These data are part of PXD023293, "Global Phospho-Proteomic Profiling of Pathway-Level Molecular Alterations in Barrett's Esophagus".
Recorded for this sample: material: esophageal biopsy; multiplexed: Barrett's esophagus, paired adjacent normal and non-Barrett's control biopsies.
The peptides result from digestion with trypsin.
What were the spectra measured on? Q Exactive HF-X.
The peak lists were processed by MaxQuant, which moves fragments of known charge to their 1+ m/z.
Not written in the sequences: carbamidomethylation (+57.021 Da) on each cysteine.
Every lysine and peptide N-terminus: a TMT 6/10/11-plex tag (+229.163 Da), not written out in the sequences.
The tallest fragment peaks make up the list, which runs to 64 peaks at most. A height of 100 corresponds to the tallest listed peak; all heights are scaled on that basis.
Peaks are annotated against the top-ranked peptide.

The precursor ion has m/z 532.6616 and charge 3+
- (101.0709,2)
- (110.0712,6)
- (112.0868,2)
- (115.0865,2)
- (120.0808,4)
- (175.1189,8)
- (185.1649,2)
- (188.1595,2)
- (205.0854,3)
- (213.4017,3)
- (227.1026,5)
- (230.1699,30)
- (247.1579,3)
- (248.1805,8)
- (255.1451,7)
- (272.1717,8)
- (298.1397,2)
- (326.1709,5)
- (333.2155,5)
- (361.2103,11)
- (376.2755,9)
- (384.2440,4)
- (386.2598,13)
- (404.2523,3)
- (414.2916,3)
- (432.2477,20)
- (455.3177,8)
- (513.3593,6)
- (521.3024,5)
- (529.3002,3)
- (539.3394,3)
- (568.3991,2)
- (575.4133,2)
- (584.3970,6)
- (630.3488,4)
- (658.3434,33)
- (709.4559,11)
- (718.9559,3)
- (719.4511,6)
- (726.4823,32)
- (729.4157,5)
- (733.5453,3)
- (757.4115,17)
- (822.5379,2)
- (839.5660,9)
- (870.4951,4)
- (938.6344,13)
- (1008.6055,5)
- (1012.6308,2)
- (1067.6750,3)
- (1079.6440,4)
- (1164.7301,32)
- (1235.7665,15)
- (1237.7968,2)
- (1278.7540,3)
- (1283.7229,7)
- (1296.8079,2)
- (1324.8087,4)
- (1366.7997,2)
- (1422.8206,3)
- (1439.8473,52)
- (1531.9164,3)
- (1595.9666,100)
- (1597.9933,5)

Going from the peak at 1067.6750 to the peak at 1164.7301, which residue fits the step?
Between the peaks lies a gap of 97.0551, matching proline (P), for which the residue mass is 97.0528.

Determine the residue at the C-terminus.
That is arginine (R).

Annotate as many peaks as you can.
[(175.1189, "y1 +R"), (272.1717, "y2 +P"), (726.4823, "y4 +PK"), (839.5660, "y5 +L"), (938.6344, "y6 +V"), (1067.6750, "y7 +E"), (1164.7301, "y8 +P"), (1235.7665, "y9 +A"), (361.2103, "b1 +M"), (432.2477, "b2 +A"), (529.3002, "b3 +P"), (658.3434, "b4 +E"), (757.4115, "b5 +V"), (870.4951, "b6 +L"), (1324.8087, "b8 +PK"), (255.1451, "y2-NH3"), (709.4559, "y4-NH3"), (822.5379, "y5-NH3"), (333.2155, "a1"), (404.2523, "a2"), (630.3488, "a4"), (729.4157, "a5"), (1296.8079, "a8"), (1595.9666, "precursor"), (227.1026, "int(PE)"), (298.1397, "int(APE)"), (326.1709, "int(PEV)"), (455.3177, "int(PK)"), (568.3991, "int(LPK)"), (112.0868, "Imm-R-NH3"), (230.1699, "tag ion")]

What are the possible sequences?
MAPEVLPKPR
P(correct): 99%